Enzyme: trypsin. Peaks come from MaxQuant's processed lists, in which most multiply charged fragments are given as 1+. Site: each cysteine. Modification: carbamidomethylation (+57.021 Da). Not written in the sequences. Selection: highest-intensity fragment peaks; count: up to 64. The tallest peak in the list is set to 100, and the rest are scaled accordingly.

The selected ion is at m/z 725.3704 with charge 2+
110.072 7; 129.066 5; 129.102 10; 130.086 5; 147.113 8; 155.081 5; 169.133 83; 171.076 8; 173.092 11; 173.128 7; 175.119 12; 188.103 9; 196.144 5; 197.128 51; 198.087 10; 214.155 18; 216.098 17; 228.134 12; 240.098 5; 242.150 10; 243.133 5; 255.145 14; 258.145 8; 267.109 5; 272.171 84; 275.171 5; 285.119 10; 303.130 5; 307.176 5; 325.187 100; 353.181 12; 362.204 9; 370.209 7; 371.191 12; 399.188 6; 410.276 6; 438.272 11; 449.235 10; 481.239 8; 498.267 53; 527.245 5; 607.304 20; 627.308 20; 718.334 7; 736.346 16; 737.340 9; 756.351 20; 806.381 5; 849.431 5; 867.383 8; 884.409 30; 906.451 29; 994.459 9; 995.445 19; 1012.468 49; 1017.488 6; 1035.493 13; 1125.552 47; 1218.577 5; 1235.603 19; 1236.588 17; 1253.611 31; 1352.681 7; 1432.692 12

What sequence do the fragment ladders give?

The precursor's neutral mass is 1448.726 Da, given m/z 725.3704 and charge 2+.

Series: y; read from: C-terminus; start: water plus a proton (19.018):
y1 175.119: +156.101 = R
y2 272.171: +97.052 = P
y4 498.267: +226.096 = maybe E + P; order not shown
y5 627.308: +129.041 = E
y6 756.351: +129.043 = E
y7 884.409: +128.058 = Q
y8 1012.468: +128.059 = Q
y9 1125.552: +113.084 = L/I
y10 1253.611: +128.059 = Q
y11 1352.681: +99.070 = V
Step from the last y ion to MH+: 97.05 = P

From the N-terminus, the b series, with one proton (1.007) as its origin:
b2 197.128: +196.121 = maybe P + V; order not shown
b3 325.187: +128.059 = Q
b4 438.272: +113.085 = L/I

Putting the steps together: PVQLQQEE[gap 226.096]PR. This is not a full sequence. L is written for L/I.

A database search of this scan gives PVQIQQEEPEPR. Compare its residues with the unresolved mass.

- PE: calculated 226.095, observed 226.096
The whole peptide comes to 1448.726 Da, against 1448.726 measured.

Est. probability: 0.99
Identified fragments: 169.13 -> a2, 175.12 -> y1, 197.13 -> b2, 214.16 -> internal-QI-CO, 228.13 -> internal-VQ, 242.15 -> internal-QI, 255.15 -> y2-NH3, 272.17 -> y2, 307.18 -> b3-H2O, 325.19 -> b3, 370.21 -> internal-QIQ, 410.28 -> a4, 438.27 -> b4, 481.24 -> y4-NH3, 498.27 -> y4, 627.31 -> y5, 756.35 -> y6, 867.38 -> y7-NH3, 884.41 -> y7, 994.46 -> y8-H2O, 995.45 -> y8-NH3, 1012.47 -> y8, 1125.55 -> y9, 1235.60 -> y10-H2O, 1236.59 -> y10-NH3, 1253.61 -> y10, 1352.68 -> y11